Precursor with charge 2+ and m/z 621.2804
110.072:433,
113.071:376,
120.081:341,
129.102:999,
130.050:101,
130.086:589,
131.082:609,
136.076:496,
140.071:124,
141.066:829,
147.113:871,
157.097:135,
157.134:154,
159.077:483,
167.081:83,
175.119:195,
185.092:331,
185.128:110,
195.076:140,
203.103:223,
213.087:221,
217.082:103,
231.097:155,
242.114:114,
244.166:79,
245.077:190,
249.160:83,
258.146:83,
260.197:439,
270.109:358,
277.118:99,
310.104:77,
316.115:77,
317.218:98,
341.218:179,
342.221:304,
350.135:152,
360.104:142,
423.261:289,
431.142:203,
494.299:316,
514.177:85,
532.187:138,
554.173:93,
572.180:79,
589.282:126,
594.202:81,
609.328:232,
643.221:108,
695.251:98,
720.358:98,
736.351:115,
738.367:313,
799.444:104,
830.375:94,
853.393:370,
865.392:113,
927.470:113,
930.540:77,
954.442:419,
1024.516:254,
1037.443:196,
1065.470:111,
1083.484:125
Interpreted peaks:
y1: 147.11
y2: 260.20
y3: 423.26
y4: 494.30
y5: 609.33
y6: 738.37
y7: 853.39
y8: 954.44
y9: 1083.48
b2: 159.08
y1-H2O: 129.10
y1-NH3: 130.09
y6-H2O: 720.36
y9-H2O: 1065.47
b2-H2O: 141.07
b3-H2O: 270.11
a2: 131.08
internal-TE-CO: 203.10
internal-TE-H2O: 213.09
internal-TD: 217.08
internal-TE: 231.10
internal-DE: 245.08
internal-EDA: 316.12
internal-DAY: 350.14
internal-DED: 360.10
internal-DEDA: 431.14
Y immonium: 136.08
Best candidate: GTETDEDAYIK
Confidence: secure
Mods: none
Formula: C52H80N12O23
Error: +0.3 ppm
Intensity explained: 63%
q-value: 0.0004

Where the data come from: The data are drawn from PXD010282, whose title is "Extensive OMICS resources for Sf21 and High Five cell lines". Species in the dataset: Spodoptera frugiperda and Trichoplusia ni. The sample: strain: Sf21; material: cells; extract: tryptic peptides, high pH reversed-phase prefractionated; method: MaxQuant Andromeda peak list, HCD FTMS. Digested with trypsin. Multiply charged fragments may be listed at their singly charged m/z, since the data were charge-deconvoluted.